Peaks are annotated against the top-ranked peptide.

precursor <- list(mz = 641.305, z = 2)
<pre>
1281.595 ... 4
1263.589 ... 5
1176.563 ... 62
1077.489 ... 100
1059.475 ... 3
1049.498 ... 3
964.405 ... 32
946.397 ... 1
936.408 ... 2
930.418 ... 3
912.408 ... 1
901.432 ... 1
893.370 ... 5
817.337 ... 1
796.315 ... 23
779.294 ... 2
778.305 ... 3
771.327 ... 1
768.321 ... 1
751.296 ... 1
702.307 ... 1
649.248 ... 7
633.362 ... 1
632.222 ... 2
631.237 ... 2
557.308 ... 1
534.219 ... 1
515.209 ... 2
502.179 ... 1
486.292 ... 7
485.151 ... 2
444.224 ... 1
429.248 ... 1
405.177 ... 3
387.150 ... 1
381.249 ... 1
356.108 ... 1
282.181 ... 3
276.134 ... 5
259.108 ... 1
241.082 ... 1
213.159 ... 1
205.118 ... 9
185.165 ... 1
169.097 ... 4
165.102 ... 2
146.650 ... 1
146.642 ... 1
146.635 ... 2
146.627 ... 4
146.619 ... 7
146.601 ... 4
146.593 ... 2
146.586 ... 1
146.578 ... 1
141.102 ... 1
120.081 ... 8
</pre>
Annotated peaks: 205.118 y2 +VS, 486.292 y5 +PAL, 633.362 y6 +F, 276.134 b2 +FQ, 405.177 b3 +E, 534.219 b4 +E, 649.248 b5 +D, 796.315 b6 +F, 893.370 b7 +P, 964.405 b8 +A, 1077.489 b9 +L, 1176.563 b10 +V, 259.108 b2-NH3, 631.237 b5-H2O, 632.222 b5-NH3, 778.305 b6-H2O, 779.294 b6-NH3, 946.397 b8-H2O, 1059.475 b9-H2O, 768.321 a6, 936.408 a8, 1049.498 a9, 1281.595 parent, 141.102 internal-PA-CO, 169.097 internal-PA, 185.165 internal-LV-CO, 213.159 internal-LV, 282.181 internal-PAL, 381.249 internal-PALV, 387.150 internal-QEE, 429.248 internal-FPAL, 502.179 internal-QEED, 120.081 imm F
Proposed peptide: FQEEDFPALVS [0.99]
Modified residues: none | Formula: C59H84N12O20 | Explained intensity: 86% | Bond coverage: 9 of 10 | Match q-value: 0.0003 | Organism: Homo sapiens | Neutral mass: 1280.595 Da | Order not shown by the fragments: F1-Q2

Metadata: This sample is of Homo sapiens origin. Sample conditions: run type: fraction series; strain: SK-N-MC expressing HLA-A*02:01; material: cells; health: Ewing sarcoma; treatment: untreated; extract: HLA class I peptides (bb7.2 immunoprecipitation); fraction: 5. Proteolytic digestion was not part of the sample preparation. Analysis was carried out on Orbitrap Fusion.